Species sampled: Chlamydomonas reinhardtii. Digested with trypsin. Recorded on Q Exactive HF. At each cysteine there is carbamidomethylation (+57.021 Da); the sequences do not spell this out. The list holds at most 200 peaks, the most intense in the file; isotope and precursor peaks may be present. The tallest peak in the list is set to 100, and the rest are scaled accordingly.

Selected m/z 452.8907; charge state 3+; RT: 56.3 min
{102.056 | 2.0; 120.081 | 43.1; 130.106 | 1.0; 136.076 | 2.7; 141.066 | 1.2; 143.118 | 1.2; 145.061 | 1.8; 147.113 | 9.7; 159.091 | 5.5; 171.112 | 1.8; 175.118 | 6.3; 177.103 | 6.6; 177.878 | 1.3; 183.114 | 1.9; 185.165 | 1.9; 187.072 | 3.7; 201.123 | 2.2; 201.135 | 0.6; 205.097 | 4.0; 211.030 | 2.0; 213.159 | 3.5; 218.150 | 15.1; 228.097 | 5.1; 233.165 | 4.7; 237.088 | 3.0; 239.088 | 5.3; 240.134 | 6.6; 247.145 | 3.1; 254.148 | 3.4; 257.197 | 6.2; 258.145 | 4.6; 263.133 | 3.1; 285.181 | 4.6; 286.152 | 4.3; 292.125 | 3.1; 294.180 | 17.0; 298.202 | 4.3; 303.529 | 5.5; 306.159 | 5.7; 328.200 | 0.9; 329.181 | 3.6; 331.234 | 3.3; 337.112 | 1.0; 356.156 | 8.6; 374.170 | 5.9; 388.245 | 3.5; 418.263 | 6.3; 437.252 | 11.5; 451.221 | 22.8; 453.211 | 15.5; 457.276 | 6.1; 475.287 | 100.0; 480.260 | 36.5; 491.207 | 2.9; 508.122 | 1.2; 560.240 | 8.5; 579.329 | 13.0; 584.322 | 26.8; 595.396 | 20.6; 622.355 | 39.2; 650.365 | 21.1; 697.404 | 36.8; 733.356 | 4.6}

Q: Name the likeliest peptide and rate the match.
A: SGTQFGEAVWFK (99%)

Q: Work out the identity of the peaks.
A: 102.056 [immonium E] | 120.081 [immonium F] | 145.061 [b_2] | 147.113 [y_1] | 159.091 [immonium W] | 228.097 [b_3-H2O] | 294.180 [y_2] | 356.156 [b_4-H2O] | 374.170 [b_4] | 480.260 [y_3] | 560.240 [b_6-H2O] | 579.329 [y_4] | 650.365 [y_5]